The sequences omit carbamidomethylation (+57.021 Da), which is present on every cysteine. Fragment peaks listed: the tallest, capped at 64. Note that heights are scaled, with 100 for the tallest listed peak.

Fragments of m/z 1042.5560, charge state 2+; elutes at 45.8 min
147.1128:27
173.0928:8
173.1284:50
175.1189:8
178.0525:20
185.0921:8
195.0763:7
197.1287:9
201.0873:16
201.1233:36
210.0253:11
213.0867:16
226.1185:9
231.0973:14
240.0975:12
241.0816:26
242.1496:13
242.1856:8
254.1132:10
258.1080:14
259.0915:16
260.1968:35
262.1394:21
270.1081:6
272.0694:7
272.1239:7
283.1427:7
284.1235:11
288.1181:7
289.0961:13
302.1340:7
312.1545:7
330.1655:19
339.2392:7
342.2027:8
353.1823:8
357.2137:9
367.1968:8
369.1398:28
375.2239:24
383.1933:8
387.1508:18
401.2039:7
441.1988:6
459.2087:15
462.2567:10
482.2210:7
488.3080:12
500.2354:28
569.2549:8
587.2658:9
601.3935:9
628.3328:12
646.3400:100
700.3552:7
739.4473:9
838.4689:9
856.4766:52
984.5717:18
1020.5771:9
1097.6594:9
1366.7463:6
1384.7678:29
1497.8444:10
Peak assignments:
y1: 147.1128
a2: 173.1284
int(PS): 185.0921
b2: 201.1233
int(TE-H2O): 213.0867
int(TE): 231.0973
int(EQ-H2O): 240.0975
int(EE-H2O): 241.0816
int(QL): 242.1496
int(IK): 242.1856
int(PSS-H2O): 254.1132
int(EQ): 258.1080
int(EE): 259.0915
y2: 262.1394
int(GTE-H2O): 270.1081
int(PSS): 272.1239
int(GTE): 288.1181
b3-H2O: 312.1545
b3: 330.1655
int(IKP): 339.2392
y3-H2O: 357.2137
int(EEQ-H2O): 369.1398
y3: 375.2239
int(EEQ): 387.1508
int(LGTE): 401.2039
b4-H2O: 441.1988
b4: 459.2087
y4: 462.2567
int(IEEQ): 500.2354
b5-H2O: 569.2549
b5: 587.2658
y6-H2O: 628.3328
y6: 646.3400
b6: 700.3552
y8-H2O: 838.4689
y8: 856.4766
y9: 984.5717
y10: 1097.6594
y13-H2O: 1366.7463
y13: 1384.7678
y14: 1497.8444
Suggested sequence: SIEEQLGTEIKPIPSSIDK - secure, 99%
Modifications: none
Error: -3.6 ppm
Intensity explained: 75%
Bond coverage: 13 of 18
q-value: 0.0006
Observed mass: 2083.097 Da
Order taken from the database: S1-I2, G7-E9, P12-I13, P14-S15

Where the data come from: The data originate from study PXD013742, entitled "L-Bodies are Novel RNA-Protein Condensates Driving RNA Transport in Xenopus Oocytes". The material is from Xenopus laevis. Formaldehyde cross-linked oocyte lysate, Sephacryl S400 size-exclusion, immunoprecipitation of void fractions, tryptic digestion, C18 Sep-Pak desalting; 90 min reversed-phase C18 gradient on Agilent 1200 HPLC with Q Exactive Plus. Conditions of this sample: material: oocyte lysate, cross-linked, size-exclusion void-volume fractions; time: stage II oocyte. Enzyme used for proteolysis: trypsin.